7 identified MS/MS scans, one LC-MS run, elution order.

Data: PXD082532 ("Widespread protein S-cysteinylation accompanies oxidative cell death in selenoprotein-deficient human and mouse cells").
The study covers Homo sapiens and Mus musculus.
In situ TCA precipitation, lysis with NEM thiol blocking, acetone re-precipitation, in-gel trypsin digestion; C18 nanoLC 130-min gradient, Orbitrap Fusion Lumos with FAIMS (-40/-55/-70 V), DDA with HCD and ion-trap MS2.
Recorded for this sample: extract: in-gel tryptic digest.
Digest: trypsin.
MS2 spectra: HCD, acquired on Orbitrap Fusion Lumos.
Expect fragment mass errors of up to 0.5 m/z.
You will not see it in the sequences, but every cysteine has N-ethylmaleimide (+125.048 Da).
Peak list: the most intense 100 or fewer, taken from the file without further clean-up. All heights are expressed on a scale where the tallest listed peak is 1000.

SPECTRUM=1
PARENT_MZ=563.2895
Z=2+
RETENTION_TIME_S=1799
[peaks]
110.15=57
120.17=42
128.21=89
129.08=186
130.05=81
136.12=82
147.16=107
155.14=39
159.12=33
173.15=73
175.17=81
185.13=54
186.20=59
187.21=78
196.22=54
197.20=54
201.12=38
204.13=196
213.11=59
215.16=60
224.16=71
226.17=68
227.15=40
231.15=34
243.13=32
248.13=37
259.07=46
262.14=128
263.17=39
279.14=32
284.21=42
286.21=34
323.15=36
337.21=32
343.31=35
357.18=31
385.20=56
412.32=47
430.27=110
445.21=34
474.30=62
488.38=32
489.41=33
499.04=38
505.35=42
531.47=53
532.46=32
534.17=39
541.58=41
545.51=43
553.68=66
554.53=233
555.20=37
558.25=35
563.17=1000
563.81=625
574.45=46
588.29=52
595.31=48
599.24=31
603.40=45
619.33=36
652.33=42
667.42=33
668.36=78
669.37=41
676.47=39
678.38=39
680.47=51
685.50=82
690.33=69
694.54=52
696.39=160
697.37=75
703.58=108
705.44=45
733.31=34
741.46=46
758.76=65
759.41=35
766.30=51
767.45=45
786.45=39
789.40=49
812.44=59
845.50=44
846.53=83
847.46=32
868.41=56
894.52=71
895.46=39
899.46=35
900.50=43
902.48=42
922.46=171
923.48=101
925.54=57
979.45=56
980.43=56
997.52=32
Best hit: CRPLTPEGK (98%)
Elemental formula: C48H80N14O15S
Bond coverage: 5 of 8
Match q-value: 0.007
Peaks accounted for:
precursor-H2O 2+: 554.53
y(2): 204.13
y(1)-H2O: 129.08
b(7): 922.46
b(5): 696.39
y(4): 430.27
y(1): 147.16
b(7) isotope: 923.48
b(5) isotope: 697.37
y(2)-H2O: 186.20
b(2): 385.20
b(8): 979.45
b(4): 595.31
y(7): 741.46
b(5)-H2O: 678.38
a(1): 201.12
a(2): 357.18

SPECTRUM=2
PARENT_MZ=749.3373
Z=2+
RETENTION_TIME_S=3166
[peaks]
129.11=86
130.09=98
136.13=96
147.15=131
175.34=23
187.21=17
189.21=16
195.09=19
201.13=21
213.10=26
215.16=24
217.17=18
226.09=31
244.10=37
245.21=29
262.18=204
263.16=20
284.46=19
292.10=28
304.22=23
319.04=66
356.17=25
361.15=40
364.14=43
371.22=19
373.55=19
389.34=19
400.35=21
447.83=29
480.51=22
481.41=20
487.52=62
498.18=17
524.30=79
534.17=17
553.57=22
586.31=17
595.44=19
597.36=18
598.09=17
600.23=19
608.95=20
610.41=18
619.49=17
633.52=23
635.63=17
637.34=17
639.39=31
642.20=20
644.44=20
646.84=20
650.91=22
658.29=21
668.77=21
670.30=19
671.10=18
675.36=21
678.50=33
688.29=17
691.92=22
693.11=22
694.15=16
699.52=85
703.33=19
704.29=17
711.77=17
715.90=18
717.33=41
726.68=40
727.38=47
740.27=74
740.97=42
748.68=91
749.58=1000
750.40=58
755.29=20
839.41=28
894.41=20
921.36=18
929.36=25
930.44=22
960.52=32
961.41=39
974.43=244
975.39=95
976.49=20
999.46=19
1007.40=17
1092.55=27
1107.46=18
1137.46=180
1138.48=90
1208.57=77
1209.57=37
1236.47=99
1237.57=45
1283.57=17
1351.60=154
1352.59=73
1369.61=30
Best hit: CYPDRVDYVDK (99%)
Elemental formula: C66H96N16O22S
Bond coverage: 6 of 10
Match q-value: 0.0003
Peaks accounted for:
b(7): 974.43
y(2): 262.18
b(8): 1137.46
b(10): 1351.60
y(1): 147.15
b(9): 1236.47
y(1)-NH3: 130.09
imm. Y: 136.13
b(7) isotope: 975.39
b(8) isotope: 1138.48
y(1)-H2O: 129.11
y(4): 524.30
precursor-H2O 2+: 740.27
b(10) isotope: 1352.59
b(9) isotope: 1237.57
a(2): 364.14
y(3): 361.15
y(5): 639.39
y(7) 2+: 447.83
a(1): 201.13
y(7): 894.41
b(4)-H2O: 586.31

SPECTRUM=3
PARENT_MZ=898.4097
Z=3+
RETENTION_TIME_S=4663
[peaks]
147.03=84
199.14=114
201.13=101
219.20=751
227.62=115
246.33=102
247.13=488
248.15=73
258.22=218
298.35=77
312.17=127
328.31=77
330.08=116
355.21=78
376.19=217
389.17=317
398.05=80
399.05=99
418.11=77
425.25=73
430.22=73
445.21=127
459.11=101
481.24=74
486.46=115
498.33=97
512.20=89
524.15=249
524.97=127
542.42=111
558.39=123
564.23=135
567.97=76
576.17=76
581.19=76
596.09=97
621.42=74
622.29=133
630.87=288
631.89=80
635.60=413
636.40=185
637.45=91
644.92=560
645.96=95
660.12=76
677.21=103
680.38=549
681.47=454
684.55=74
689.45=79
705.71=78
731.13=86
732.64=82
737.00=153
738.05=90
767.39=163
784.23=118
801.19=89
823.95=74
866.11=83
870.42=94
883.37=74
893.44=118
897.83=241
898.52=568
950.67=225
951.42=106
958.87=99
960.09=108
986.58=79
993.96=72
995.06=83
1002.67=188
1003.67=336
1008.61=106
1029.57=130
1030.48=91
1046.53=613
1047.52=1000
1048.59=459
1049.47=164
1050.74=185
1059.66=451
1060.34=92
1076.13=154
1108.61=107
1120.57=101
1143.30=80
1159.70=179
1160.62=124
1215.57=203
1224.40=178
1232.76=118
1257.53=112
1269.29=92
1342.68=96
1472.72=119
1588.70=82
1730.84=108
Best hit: FVESILSNNTTDDHCQEFVNQK (90%)
Elemental formula: C115H173N31O42S
Bond coverage: 11 of 21
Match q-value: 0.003
Peaks accounted for:
a(2): 219.20
b(2): 247.13
y(17) 2+: 1059.66
y(5): 635.60
y(3): 389.17
y(2)-NH3: 258.22
b(3): 376.19
y(5) isotope: 636.40
y(19) 2+: 1159.70
y(20) 2+: 1224.40
y(13) 3+: 564.23
b(4)-H2O: 445.21
y(9): 1257.53
y(8): 1120.57
y(1): 147.03
y(12): 1588.70
b(9)-H2O: 986.58
b(6): 689.45
b(5): 576.17
y(16)-H2O 2+: 993.96

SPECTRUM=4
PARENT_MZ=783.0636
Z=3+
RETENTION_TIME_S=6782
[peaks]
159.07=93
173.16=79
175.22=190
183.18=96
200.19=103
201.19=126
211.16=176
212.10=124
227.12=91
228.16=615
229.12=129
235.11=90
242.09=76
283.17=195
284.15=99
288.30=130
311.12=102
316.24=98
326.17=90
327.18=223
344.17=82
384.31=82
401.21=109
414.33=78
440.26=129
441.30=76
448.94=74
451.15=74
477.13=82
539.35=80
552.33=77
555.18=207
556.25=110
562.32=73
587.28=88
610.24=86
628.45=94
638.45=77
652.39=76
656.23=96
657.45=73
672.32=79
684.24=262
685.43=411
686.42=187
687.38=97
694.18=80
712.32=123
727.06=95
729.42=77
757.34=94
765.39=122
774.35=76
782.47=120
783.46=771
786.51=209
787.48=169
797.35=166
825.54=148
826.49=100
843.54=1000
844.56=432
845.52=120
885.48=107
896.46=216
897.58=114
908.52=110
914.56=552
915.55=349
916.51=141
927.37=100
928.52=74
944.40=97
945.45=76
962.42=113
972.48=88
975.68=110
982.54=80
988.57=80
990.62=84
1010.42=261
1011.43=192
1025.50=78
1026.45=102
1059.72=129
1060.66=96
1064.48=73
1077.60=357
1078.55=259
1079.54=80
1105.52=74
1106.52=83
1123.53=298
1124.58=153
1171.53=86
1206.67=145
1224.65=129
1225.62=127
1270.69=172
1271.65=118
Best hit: VQVPNCDEIFYAGTGNLLLR (99%)
Elemental formula: C105H163N27O32S
Bond coverage: 14 of 19
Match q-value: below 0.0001
Protein's organism: Homo sapiens
Peaks accounted for:
y(8): 843.54
b(2): 228.16
y(9): 914.56
y(8) isotope: 844.56
y(6): 685.43
y(10): 1077.60
y(9) isotope: 915.55
b(9): 1123.53
b(8): 1010.42
y(10) isotope: 1078.55
b(3): 327.18
y(7): 786.51
b(8) isotope: 1011.43
y(1): 175.22
y(6) isotope: 686.42
b(2)-NH3: 211.16
b(10): 1270.69
y(8)-H2O: 825.54
y(2): 288.30
y(11): 1224.65
y(3) 2+: 201.19
b(10) isotope: 1271.65
y(16) 2+: 962.42
y(3): 401.21
a(2): 200.19
y(5): 628.45
b(9)-NH3: 1106.52
y(3)-NH3: 384.31
y(10) 2+: 539.35
b(9)-H2O: 1105.52
b(9) 2+: 562.32

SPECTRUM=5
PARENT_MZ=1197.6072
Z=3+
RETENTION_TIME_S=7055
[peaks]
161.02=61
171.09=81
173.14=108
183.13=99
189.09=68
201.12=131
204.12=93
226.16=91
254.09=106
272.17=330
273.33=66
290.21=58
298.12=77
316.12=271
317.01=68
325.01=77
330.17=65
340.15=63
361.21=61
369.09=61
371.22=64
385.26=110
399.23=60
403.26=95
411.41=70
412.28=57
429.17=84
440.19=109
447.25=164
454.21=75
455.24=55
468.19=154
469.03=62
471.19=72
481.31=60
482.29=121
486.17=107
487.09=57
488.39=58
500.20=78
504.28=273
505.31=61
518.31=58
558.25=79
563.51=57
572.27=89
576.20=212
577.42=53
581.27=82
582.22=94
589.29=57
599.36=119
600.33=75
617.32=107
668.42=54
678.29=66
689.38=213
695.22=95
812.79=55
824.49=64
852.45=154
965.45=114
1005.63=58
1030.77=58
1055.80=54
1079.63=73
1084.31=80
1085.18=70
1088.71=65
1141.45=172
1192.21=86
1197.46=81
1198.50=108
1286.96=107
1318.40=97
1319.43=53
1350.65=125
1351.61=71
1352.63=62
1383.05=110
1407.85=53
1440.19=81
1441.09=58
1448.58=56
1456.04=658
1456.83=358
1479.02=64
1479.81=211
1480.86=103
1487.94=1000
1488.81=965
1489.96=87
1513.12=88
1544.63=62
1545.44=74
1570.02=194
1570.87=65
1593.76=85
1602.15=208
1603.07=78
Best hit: TSTVDLPIENQLLWQIDREM(+15.99)LNLYIENEGK (99%)
Elemental formula: C158H252N40O53S
Bond coverage: 14 of 29
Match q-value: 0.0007
Protein's organism: Homo sapiens
Peaks accounted for:
y(24) 2+: 1487.94
b(3)-H2O: 272.17
b(5): 504.28
y(3)-NH3: 316.12
y(6): 689.38
y(5): 576.20
y(26) 2+: 1602.15
y(4): 447.25
y(7): 852.45
b(6)-H2O: 599.36
y(8): 965.45
y(22) 2+: 1383.05
b(6): 617.32
b(5)-H2O: 486.17
y(21) 2+: 1318.40
y(2): 204.12
y(4)-H2O: 429.17
b(2)-H2O: 171.09
y(5)-H2O: 558.25
y(9): 1079.63
b(2): 189.09
b(4)-H2O: 371.22
b(5) isotope: 505.31
a(4): 361.21
a(2): 161.02
b(3): 290.21
b(13)-NH3: 1407.85

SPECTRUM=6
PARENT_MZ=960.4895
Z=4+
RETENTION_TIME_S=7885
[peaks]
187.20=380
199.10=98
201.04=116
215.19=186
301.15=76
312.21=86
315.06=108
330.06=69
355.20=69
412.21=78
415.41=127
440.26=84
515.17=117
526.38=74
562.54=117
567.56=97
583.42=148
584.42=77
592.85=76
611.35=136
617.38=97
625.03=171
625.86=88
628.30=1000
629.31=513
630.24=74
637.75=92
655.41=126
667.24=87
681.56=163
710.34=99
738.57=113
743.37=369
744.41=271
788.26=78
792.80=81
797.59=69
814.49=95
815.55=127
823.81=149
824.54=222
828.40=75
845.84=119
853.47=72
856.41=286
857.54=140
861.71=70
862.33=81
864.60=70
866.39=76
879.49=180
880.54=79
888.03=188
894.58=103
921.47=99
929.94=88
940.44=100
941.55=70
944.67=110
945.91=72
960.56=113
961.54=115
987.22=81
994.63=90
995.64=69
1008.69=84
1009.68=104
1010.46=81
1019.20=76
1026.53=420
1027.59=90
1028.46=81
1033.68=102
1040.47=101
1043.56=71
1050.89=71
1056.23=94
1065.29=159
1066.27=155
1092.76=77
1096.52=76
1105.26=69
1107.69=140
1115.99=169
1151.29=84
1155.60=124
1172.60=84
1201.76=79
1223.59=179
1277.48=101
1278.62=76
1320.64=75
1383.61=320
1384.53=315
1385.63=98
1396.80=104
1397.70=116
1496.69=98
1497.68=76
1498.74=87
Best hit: TLPTLQELHLSDNLLGDAGLQLLCEGLLDPQCR (98%)
Elemental formula: C167H272N44O55S2
Bond coverage: 12 of 32
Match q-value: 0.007
Protein's organism: Homo sapiens
Peaks accounted for:
y(4): 628.30
y(4) isotope: 629.31
y(8): 1026.53
a(2): 187.20
y(5): 743.37
y(10): 1383.61
y(10) isotope: 1384.53
y(6): 856.41
b(2): 215.19
b(8)-NH3: 879.49
y(6) isotope: 857.54
y(9): 1155.60
b(9): 1033.68
y(11): 1496.69
b(11) 2+: 617.38
y(8) isotope: 1027.59
b(3): 312.21
b(22) 2+: 1172.60
b(8)-NH3 isotope: 880.54
y(11) isotope: 1497.68
b(5): 526.38
b(16)-H2O 2+: 864.60
y(28) 3+: 1105.26

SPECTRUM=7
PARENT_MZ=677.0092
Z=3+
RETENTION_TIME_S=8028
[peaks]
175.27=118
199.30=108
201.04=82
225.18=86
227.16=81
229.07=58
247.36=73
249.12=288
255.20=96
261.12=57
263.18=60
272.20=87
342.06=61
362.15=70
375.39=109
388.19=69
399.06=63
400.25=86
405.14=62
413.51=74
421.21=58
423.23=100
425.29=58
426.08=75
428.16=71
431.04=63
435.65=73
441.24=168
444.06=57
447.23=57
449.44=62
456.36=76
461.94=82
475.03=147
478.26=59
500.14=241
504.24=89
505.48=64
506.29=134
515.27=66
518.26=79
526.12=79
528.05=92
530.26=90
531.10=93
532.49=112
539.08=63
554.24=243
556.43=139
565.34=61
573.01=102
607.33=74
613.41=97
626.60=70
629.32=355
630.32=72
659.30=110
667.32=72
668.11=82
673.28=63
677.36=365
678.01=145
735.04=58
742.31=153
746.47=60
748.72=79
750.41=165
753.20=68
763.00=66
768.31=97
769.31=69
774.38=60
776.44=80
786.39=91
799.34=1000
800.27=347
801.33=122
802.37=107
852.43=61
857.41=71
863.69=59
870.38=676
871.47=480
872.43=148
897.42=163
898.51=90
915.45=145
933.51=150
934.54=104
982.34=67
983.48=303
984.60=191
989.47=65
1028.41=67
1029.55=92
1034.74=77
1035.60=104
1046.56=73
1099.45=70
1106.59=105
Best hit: ETCLITFLLAGIECPR (99%)
Elemental formula: C91H145N21O27S2
Bond coverage: 9 of 15
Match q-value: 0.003
Peaks accounted for:
y(6): 799.34
y(7): 870.38
y(7) isotope: 871.47
y(4): 629.32
y(6) isotope: 800.27
y(8): 983.48
b(4)-H2O: 554.24
y(3): 500.14
y(8) isotope: 984.60
y(5): 742.31
b(7): 933.51
b(7)-H2O: 915.45
b(7) isotope: 934.54
b(6)-H2O: 768.31
y(10)-H2O 2+: 613.41
b(6): 786.39
y(2): 272.20
y(6) 2+: 400.25
b(8): 1046.56
y(7) 2+: 435.65
b(5)-H2O: 667.32
y(4) isotope: 630.32
a(3): 431.04
y(7)-H2O: 852.43